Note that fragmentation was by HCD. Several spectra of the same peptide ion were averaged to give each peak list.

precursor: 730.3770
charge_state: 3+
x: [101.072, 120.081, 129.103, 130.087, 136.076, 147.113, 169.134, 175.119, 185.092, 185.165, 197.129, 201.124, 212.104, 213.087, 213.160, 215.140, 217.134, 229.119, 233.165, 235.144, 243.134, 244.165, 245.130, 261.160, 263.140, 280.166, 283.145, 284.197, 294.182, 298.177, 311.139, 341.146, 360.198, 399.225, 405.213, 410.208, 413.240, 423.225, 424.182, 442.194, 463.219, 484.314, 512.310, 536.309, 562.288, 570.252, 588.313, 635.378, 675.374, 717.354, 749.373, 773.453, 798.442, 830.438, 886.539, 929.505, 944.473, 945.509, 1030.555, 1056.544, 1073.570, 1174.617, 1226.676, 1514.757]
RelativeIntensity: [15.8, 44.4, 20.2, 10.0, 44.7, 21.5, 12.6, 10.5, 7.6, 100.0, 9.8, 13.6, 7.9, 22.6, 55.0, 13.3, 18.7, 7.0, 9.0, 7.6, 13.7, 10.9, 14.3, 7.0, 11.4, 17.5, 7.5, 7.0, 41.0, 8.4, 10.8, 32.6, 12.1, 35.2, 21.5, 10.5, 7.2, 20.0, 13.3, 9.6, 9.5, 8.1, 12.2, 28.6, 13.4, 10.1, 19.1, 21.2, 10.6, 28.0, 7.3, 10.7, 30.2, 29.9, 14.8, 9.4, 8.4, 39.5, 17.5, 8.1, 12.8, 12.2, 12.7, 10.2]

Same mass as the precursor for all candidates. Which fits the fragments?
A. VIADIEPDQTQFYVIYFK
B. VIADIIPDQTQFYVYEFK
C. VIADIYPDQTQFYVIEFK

Option C, VIADIYPDQTQFYVIEFK.

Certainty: almost certain
Labelled peaks:
* 147.113 = y1+
* 294.182 = y2+
* 423.225 = y3+
* 536.309 = y4+
* 635.378 = y5+
* 798.442 = y6+
* 945.509 = y7+
* 1073.570 = y8+
* 1174.617 = y9+
* 1514.757 = y12+
* 213.160 = b2+
* 284.197 = b3+
* 399.225 = b4+
* 512.310 = b5+
* 675.374 = b6+
* 129.103 = y1-H2O+
* 130.087 = y1-NH3+
* 405.213 = y3-H2O+
* 1056.544 = y8-NH3+
* 749.373 = y12-NH3++
* 944.473 = y15-H2O++
* 185.165 = a2+
* 484.314 = a5+
* 185.092 = int(PD-CO)
* 201.124 = int(DI-CO)
* 213.087 = int(PD)
* 215.140 = int(IE-CO)
* 229.119 = int(DI)
* 235.144 = int(YV-CO)
* 243.134 = int(IE)
* 263.140 = int(YV)
* 283.145 = int(FY-CO)
* 311.139 = int(FY)
* 341.146 = int(PDQ)
* 410.208 = int(FYV)
* 413.240 = int(IADI)
* 442.194 = int(PDQT)
* 463.219 = int(ADIY)
* 570.252 = int(PDQTQ)
* 101.072 = imm. Q
* 120.081 = imm. F
* 136.076 = imm. Y